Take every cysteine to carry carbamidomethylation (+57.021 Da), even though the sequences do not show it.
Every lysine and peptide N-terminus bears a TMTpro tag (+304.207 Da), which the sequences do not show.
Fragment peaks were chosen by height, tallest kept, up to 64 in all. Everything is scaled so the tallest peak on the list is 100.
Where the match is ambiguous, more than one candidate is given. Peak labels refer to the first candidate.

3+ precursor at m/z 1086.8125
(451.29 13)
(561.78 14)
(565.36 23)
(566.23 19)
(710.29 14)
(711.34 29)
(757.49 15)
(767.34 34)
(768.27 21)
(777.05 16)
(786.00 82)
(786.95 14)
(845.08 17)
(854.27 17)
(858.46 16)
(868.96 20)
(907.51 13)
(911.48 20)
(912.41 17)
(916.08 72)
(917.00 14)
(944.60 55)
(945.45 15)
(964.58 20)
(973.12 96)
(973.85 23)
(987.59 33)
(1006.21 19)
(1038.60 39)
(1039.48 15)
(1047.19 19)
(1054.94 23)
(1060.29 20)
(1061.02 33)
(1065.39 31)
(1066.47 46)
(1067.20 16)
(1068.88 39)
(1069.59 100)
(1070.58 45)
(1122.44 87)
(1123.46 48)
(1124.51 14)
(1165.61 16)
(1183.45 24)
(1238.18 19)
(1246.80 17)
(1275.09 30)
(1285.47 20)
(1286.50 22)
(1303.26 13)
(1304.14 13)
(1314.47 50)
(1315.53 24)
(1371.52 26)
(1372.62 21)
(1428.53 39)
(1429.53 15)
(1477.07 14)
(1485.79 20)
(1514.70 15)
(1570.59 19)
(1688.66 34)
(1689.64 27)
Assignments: 710.29 = y8; 767.34 = y9 +G; 854.27 = y10 +S; 1065.39 = y13 +PGG; 1122.44 = y14 +G; 561.78 = y14^2; 1285.47 = y15 +Y; 757.49 = y18^2 +GGN; 1570.59 = y19 +G; 786.00 = y19^2; 916.08 = y21^2 +PY; 944.60 = y22^2 +G; 973.12 = y23^2 +G; 1038.60 = y24^2 +M; 711.34 = b4; 1183.45 = b9; 1314.47 = b10 +M; 1371.52 = b11 +G; 1428.53 = b12 +G; 1688.66 = b14 +PY; 845.08 = b14^2; 987.59 = b18^2; 1068.88 = b19^2 +Y; 1246.80 = b24^2; 1275.09 = b25^2 +G; 1485.79 = b30^2; 858.46 = y20-H2O^2; 1286.50 = a10; 1477.07 = b30-NH3^2 or b30-H2O^2; 1123.46 = y14 isotope; 1315.53 = b10 isotope; 1372.62 = b11 isotope; 1429.53 = b12 isotope; 1689.64 = b14 isotope
Assignment: SGN(+0.98)FGGSR(+0.98)NMGGPYGGGNYGPGGSGGSGGYGGR (almost certain)
Formula: C129[13C]7H197N41[15N]2O49S
Precursor mass error: +0.5 ppm
Explained intensity: 63%
Bond coverage: 14 of 32
Precursor neutral mass: 3257.416 Da

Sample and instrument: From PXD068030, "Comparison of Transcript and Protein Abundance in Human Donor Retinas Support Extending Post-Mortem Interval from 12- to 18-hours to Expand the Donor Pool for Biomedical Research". The sample originates from Homo sapiens. Recorded for this sample: material: retina (macular punch inferior to fovea); mixed in multiplex: post-mortem interval 12 h and 18 h, 7 donors; fraction: high pH fraction 22% acetonitrile. Digestion: trypsin. Instrument used: Orbitrap Eclipse. Fragmentation used: CID. Fragment m/z values are accurate only to about 0.5.